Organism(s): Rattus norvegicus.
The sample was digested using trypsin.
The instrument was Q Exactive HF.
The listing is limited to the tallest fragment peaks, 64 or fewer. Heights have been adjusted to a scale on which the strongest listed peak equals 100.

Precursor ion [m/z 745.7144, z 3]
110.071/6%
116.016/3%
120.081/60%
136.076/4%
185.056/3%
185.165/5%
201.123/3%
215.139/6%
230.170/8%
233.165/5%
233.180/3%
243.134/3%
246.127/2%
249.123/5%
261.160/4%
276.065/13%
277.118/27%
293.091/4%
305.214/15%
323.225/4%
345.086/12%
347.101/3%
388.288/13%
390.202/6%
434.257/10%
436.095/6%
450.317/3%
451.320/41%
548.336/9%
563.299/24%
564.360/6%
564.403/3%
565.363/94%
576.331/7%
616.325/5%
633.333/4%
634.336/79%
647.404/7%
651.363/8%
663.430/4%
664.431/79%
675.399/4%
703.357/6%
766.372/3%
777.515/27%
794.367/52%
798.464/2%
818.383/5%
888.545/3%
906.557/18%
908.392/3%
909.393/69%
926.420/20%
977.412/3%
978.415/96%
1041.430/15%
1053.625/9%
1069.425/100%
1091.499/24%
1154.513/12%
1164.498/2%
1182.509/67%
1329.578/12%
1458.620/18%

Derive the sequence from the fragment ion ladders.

For precursor m/z 745.7144 and charge 3+: neutral mass 2234.121 Da.

In the y series, reading runs from the C-terminus and begins at water plus a proton (19.018):
y1 451.320: +432.302 = K(+304.21)
y2 565.363: +114.043 = N
y3 664.431: +99.068 = V
y4 777.515: +113.084 = L/I
y5 906.557: +129.042 = E
y6 1053.625: +147.068 = F
Last y ion to whole peptide (MH+): 1181.50 = residues not identified by this step

b series | from N-terminus | start H+ (1.007):
b1 434.257: +433.250 = E with the terminal +304.21
b2 563.299: +129.042 = E
b3 634.336: +71.037 = A
b4 794.367: +160.031 = C(+57.02)
b5 909.393: +115.026 = D
b6 1069.425: +160.032 = C(+57.02)
b7 1182.509: +113.084 = L/I
b8 1329.578: +147.069 = F
b9 1458.620: +129.042 = E

This spectrum was matched to [TMTpro]-EEAC[Carbamidomethyl]DC[Carbamidomethyl]LFEIVNK[TMTpro], which has a computed mass of 2234.121 Da. The mass differences alone cannot distinguish L from I.

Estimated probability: 99%
Peaks accounted for: 120.081 [immonium F]; 215.139 [int EI-CO]; 233.165 [int LF-CO]; 243.134 [int EI]; 249.123 [int FE-CO]; 261.160 [int LF]; 276.065 [int C[Carbamidomethyl]D]; 277.118 [int FE]; 305.214 [intact tag]; 347.101 [int AC[Carbamidomethyl]D]; 390.202 [int LFE]; 434.257 [b1]; 436.095 [int C[Carbamidomethyl]DC[Carbamidomethyl]]; 451.320 [y1]; 548.336 [y2-NH3]; 563.299 [b2]; 565.363 [y2]; 616.325 [b3-H2O]; 634.336 [b3]; 647.404 [y3-NH3]; 664.431 [y3]; 766.372 [a4]; 777.515 [y4]; 794.367 [b4]; 888.545 [y5-H2O]; 906.557 [y5]; 909.393 [b5]; 1041.430 [a6]; 1053.625 [y6]; 1069.425 [b6]; 1154.513 [a7]; 1164.498 [b7-H2O]; 1182.509 [b7]; 1329.578 [b8]; 1458.620 [b9]